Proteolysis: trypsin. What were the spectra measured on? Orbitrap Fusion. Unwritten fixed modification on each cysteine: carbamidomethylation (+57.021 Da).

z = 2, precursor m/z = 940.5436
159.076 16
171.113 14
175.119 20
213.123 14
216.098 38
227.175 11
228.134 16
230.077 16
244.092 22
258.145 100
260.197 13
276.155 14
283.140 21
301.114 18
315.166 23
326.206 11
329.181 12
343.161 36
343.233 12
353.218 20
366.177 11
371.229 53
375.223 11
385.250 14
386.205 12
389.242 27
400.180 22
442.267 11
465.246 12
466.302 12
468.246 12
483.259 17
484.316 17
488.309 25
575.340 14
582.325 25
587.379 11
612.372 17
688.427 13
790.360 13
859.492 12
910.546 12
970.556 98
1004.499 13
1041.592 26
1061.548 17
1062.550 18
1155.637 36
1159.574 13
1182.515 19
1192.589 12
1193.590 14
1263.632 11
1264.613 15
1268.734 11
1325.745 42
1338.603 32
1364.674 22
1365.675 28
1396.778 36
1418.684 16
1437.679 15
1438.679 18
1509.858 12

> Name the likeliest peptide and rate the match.
SAVLLAGLNAPGQTVVIEK
P(correct): 99%

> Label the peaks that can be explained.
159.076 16 b2
171.113 14 n/a
175.119 20 n/a
213.123 14 n/a
216.098 38 n/a
227.175 11 int. LL
228.134 16 int. LN
230.077 16 n/a
244.092 22 n/a
258.145 100 b3
260.197 13 n/a
276.155 14 y2
283.140 21 int. NAP
301.114 18 n/a
315.166 23 n/a
326.206 11 n/a
329.181 12 int. QTV
343.161 36 n/a
343.233 12 a4
353.218 20 b4-H2O
366.177 11 n/a
371.229 53 b4
375.223 11 n/a
385.250 14 n/a
386.205 12 int. GQTV
389.242 27 y3
400.180 22 n/a
442.267 11 n/a
465.246 12 n/a
466.302 12 b5-H2O
468.246 12 n/a
483.259 17 int. PGQTV
484.316 17 b5
488.309 25 y4
575.340 14 n/a
582.325 25 int. PGQTVV
587.379 11 y5
612.372 17 b7
688.427 13 y6
790.360 13 n/a
859.492 12 n/a
910.546 12 b10
970.556 98 y9
1004.499 13 n/a
1041.592 26 y10
1061.548 17 n/a
1062.550 18 n/a
1155.637 36 y11
1159.574 13 n/a
1182.515 19 n/a
1192.589 12 n/a
1193.590 14 n/a
1263.632 11 n/a
1264.613 15 n/a
1268.734 11 y12
1325.745 42 y13
1338.603 32 n/a
1364.674 22 n/a
1365.675 28 n/a
1396.778 36 y14
1418.684 16 n/a
1437.679 15 n/a
1438.679 18 n/a
1509.858 12 y15
Probable co-eluting peptide: VADNITAMSDGNLTVDLK/2 at m/z 938.97, with 171.113 -> b2; 260.197 -> y2; 375.223 -> y3; 400.180 -> b4; 575.340 -> y5; 859.492 -> y8; 1061.548 -> y10; 1192.589 -> y11; 1263.632 -> y12; 1364.674 -> y13